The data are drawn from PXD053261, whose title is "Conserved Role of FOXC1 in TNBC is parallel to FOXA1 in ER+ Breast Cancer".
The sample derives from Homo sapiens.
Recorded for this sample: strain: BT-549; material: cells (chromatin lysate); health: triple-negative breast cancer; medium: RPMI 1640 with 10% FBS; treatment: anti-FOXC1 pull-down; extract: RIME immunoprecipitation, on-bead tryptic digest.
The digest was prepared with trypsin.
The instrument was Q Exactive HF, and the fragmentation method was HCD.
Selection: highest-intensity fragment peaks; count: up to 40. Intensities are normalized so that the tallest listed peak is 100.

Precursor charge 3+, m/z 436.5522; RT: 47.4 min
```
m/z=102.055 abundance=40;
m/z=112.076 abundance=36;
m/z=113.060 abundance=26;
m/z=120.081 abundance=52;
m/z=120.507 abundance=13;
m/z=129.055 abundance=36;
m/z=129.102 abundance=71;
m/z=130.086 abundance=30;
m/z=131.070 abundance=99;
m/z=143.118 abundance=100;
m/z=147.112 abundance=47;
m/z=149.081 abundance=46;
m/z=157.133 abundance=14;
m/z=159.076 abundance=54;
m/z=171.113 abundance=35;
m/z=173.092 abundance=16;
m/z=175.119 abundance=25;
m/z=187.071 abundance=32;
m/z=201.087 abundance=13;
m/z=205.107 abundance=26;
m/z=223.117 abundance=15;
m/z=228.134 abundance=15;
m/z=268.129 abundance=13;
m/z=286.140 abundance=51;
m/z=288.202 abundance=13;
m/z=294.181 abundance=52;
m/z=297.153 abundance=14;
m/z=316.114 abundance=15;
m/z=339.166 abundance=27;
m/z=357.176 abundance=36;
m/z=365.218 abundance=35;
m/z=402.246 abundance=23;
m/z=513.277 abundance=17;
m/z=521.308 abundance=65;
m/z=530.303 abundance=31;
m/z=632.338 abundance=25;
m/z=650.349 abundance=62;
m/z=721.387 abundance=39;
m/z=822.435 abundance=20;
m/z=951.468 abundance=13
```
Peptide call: AVDAETAEK(fo)AFK
Estimated probability: 90%
Mods: formylation on K9 | Calculated mass: 1306.6405 Da | Matched intensity: 68% | Backbone bonds with an ion: 10 of 11 | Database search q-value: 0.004 | Protein match: Immunoglobulin G-binding protein G (spg, P06654) | Protein positions: 316-327 | Taxon: Streptococcus sp. | Measured neutral mass: 1306.635 Da | Order not fixed by the main ion series: A1-V2
Identified fragments: E immonium = 102.055; F immonium = 120.081; y1-H2O+ = 129.102; y1-NH3+ = 130.086; a2+ = 143.118; y1+ = 147.112; int(DA-CO) = 159.076; b2+ = 171.113; int(TA) = 173.092; int(DA) = 187.071; int(AE) = 201.087; int(K(fo)A) = 228.134; b3-H2O+ = 268.129; b3+ = 286.140; y2+ = 294.181; int(DAE) = 316.114; b4-H2O+ = 339.166; b4+ = 357.176; y3+ = 365.218; y4+ = 521.308; y5-H2O+ = 632.338; y5+ = 650.349; y6+ = 721.387; y7+ = 822.435